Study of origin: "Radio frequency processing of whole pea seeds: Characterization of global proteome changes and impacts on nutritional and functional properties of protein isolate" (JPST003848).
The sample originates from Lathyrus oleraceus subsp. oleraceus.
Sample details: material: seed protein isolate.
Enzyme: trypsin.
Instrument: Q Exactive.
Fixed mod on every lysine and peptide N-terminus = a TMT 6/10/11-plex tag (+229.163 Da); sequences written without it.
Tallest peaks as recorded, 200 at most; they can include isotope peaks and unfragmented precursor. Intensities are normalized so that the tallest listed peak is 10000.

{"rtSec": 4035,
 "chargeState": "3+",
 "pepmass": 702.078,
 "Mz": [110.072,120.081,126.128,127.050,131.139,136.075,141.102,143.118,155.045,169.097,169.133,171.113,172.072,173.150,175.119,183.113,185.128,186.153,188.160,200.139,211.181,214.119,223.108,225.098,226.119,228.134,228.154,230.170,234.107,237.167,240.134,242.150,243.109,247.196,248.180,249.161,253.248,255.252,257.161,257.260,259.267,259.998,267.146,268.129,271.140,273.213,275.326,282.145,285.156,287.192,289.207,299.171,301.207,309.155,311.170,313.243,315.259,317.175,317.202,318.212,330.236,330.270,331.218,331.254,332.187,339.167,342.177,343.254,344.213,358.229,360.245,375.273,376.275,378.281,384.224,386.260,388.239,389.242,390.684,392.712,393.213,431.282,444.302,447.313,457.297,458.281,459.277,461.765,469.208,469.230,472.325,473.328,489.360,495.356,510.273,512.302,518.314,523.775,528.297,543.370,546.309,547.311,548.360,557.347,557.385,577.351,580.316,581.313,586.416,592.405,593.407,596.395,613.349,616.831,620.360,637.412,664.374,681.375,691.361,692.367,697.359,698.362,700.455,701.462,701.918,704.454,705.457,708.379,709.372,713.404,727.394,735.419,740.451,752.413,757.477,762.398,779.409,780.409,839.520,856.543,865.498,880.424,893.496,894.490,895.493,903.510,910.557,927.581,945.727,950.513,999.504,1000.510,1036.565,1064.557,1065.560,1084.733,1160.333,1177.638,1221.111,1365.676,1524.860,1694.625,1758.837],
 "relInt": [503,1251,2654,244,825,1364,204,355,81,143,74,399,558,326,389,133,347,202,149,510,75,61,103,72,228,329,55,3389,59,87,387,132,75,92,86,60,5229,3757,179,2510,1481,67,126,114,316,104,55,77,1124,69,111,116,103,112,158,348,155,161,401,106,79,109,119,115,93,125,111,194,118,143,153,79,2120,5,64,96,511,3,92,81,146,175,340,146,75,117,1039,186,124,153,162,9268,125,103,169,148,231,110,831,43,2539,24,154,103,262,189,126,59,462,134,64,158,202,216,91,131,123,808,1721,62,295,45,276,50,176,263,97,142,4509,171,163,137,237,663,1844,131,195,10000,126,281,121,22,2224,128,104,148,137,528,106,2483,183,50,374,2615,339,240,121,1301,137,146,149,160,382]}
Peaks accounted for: 126.128 (tag reporter); 131.139 (tag reporter); 136.075 (Imm-Y); 143.118 (int. LG-CO); 171.113 (int. LG); 172.072 (int. GN); 185.128 (int. AL); 200.139 (int. NI-CO); 228.134 (int. NI); 230.170 (cleaved tag); 237.167 (y2²⁺); 242.150 (int. ALG); 271.140 (int. VGN); 285.156 (int. LGN); 289.207 (a1); 299.171 (int. NIA); 317.202 (b1); 342.177 (int. AVGN); 360.245 (a2); 376.275 (y1); 384.224 (int. VGNL); 388.239 (b2); 389.242 (b2 iso1); 431.282 (a3); 459.277 (b3); 473.328 (y2); 518.314 (a4); 528.297 (b4-H2O); 546.309 (b4); 547.311 (b4 iso1); 586.416 (y3); 681.375 (a5); 691.361 (b5-H2O); 692.367 (b5-H2O iso1); 700.455 (y4); 701.462 (y4 iso1); 709.372 (b5); 740.451 (y5-NH3); 752.413 (a6); 757.477 (y5); 762.398 (b6-H2O); 780.409 (b6); 839.520 (y6-NH3); 856.543 (y6); 865.498 (a7); 893.496 (b7); 910.557 (y7-NH3); 927.581 (y7); 950.513 (b8); 1036.565 (a9); 1064.557 (b9); 1065.560 (b9 iso1); 1177.638 (b10)
Candidates:
* SAASYALGNIAVGNLPK (99%)
Modifications: only the fixed ones; Monoisotopic mass: 2103.2094 Da; Share of listed intensity explained: 68%; Bond coverage: 16 of 16; Organism: Pisum sativum; Order not fixed by the main ion series: none